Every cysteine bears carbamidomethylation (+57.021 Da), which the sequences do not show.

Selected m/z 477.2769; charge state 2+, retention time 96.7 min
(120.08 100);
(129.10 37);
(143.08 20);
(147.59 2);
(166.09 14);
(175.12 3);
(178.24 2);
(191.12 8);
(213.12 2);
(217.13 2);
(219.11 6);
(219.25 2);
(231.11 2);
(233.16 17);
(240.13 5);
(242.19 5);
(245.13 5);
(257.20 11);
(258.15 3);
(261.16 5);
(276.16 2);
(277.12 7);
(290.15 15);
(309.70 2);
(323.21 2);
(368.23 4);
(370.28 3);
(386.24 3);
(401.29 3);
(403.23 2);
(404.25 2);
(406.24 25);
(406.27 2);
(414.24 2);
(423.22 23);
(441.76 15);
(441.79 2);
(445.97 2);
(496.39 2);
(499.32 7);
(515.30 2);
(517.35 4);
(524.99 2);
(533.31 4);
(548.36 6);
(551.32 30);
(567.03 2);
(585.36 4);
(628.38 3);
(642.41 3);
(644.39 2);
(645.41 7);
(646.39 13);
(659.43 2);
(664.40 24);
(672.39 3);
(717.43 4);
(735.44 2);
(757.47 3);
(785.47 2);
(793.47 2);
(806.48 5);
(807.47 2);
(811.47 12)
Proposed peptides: {"AAFIKKEF": 0.99}
PTMs: none; Theoretical neutral mass: 952.5382 Da; Explained intensity: 75%; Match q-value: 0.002; Protein: Dynein light chain (LOC113495657, A0A7E5VPP9); Position in protein: 70-77; Observed mass: 952.539 Da; Specificity: one end was not made by the enzyme; Residues whose order the peaks leave open: none
Ions assigned: imm(F) 120.08, y4 551.32, y6 2+ 406.24, y5 664.40, y3 423.22, b2 143.08, internal FI-CO 233.16, b3 290.15, y7 2+ 441.76, y1 166.09, y5-H2O 646.39, y6 811.47, internal KK 257.20, internal AF-CO 191.12, y2-H2O 277.12, internal IKKE 499.32, internal AF 219.11, internal KE-H2O 240.13, internal FI 261.16, internal IK 242.19, internal FIKK 517.35, internal KKE-H2O 368.23, y4-H2O 533.31, internal KKE 386.24, internal IKK 370.28, internal KE 258.15, b6 659.43, y6-H2O 793.47, b4 403.23

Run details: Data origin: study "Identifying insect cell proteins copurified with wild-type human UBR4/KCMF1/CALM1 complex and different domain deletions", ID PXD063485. The specimen is from Trichoplusia ni. Human UBR4/KCMF1/CALM1 E4 ubiquitin ligase complexes (wild type and deletions of the KCMF1 ZZ-DZB domain, the UBR4 BS2 domain or the UBR4 UBL domain) were purified from insect cells. LC-MS identified insect proteins that copurify with the complexes, looking for proteins lost on domain deletion. Digests with three proteases were used to map the native N-termini of the copurified proteins. Each run is a combined search result covering several complex variants. The sample: strain: High Five cells; material: purified recombinant human UBR4/KCMF1/CALM1 complex with copurified insect proteins; extract: HisTrap affinity and size-exclusion purification. The digesting enzyme was Asp-N. Spectra were acquired by HCD fragmentation; the instrument was Orbitrap Exploris 480.